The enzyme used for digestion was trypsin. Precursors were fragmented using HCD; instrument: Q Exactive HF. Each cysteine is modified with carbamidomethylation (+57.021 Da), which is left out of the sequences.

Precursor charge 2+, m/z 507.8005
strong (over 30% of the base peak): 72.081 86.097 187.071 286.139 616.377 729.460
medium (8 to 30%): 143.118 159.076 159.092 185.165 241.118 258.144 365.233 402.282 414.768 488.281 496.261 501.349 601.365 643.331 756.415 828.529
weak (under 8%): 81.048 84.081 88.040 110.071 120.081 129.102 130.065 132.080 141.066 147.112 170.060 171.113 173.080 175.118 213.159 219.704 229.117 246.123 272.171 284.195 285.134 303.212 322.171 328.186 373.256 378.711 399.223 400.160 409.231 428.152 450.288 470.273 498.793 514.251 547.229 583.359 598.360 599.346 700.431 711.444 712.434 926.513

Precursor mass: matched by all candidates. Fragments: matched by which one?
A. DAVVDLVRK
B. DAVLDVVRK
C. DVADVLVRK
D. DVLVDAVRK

B, that is, DAVLDVVRK. b and y ions that find a matching peak: 10 for A, 14 for B, 7 for C and 5 for D.

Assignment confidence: 99%
Labelled peaks: y1 at 147.112; y2 at 303.212; y3 at 402.282; y4 at 501.349; y5 at 616.377; y6 at 729.460; y6^2 at 365.233; y7 at 828.529; y7^2 at 414.768; y8^2 at 450.288; b2 at 187.071; b3 at 286.139; b4 at 399.223; b5 at 514.251; y1-18 at 129.102; y5-18 at 598.360; y5-17 at 599.346; y6-18 at 711.444; y6-17 at 712.434; a1 at 88.040; a2 at 159.076; a3 at 258.144; p-18^2 at 498.793; internal AV-28 at 143.118; internal AV at 171.113; internal VL-28 at 185.165; internal VL at 213.159; internal LD at 229.117; internal AVL at 284.195; internal VLD at 328.186; internal DVVR at 470.273; immonium V at 72.081; immonium K-17 at 84.081; immonium L/I at 86.097